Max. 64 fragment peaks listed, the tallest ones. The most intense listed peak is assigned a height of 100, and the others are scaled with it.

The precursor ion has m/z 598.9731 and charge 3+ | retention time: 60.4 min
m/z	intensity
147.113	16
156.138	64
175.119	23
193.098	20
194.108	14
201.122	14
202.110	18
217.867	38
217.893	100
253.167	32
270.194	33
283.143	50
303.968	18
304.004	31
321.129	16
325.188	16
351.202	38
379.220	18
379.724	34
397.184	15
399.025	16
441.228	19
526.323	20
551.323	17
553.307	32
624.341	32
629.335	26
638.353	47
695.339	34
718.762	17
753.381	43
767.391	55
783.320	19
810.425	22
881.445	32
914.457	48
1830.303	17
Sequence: IRPGEAEQFESTVGFK
ID confidence: 99%
Chemical formula: C80H123N21O26
Monoisotopic mass: 1793.8948 Da
Precursor error: +1.5 ppm
Backbone bonds with an ion: 10 of 15
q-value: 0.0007
From protein: Band 4.1-like protein 2 isoform X1 (wu:fi46h04, A0AC58I782)
Protein positions: 479-494
Protein's organism: Danio rerio
Measured neutral mass: 1793.897 Da
Residues the ladder does not order: I1-R2, P3-E5, T12-V13, G14-F15
Assignments:
mz,ion
147.11,y(1)
175.12,b(3)-H2O 2+
201.12,internal TV
253.17,b(2)-NH3
270.19,b(2)
351.20,y(3)
441.23,b(8) 2+
551.32,y(5)
553.31,b(5)
624.34,b(6)
638.35,y(6)
753.38,b(7)
767.39,y(7)
881.45,b(8)
914.46,y(8)

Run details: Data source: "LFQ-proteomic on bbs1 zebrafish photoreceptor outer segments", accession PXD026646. The sample comes from Danio rerio. Proteins were digested with trypsin. Fragmentation: HCD; instrument: Q Exactive HF.